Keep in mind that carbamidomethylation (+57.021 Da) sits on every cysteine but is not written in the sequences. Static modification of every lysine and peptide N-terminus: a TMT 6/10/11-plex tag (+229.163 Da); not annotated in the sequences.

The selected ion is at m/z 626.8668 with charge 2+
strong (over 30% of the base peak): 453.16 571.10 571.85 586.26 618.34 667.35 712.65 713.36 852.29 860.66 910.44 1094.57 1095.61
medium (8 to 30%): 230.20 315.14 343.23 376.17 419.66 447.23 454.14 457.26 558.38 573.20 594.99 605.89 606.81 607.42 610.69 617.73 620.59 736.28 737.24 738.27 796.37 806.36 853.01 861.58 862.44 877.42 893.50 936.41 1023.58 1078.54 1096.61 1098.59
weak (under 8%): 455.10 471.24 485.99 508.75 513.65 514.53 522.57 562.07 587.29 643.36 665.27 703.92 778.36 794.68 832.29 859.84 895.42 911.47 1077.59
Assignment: INEGYAK 75% / LNEGYAK 25%
I/L variants: identical fragment masses.
Precursor neutral mass: 1251.719 Da
Labelled peaks (best match):
mz,ion
315.14,a1
343.23,b1
376.17,y1
447.23,y2
457.26,b2
558.38,a3
586.26,b3
587.29,b3 isotope
617.73,p-H2O 2+
643.36,b4
667.35,y4
796.37,y5
806.36,b5
877.42,b6
910.44,y6
911.47,y6 isotope

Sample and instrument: Sample origin: Rattus norvegicus. The sample: strain: Han Wistar (RjHan:WI); time: 12 weeks on diet; diet: CDAA and CSAA animals mixed in one TMT plex. The protease used was trypsin. Measured on Orbitrap Fusion Lumos (CID). Expect fragment mass errors of up to 0.5 m/z.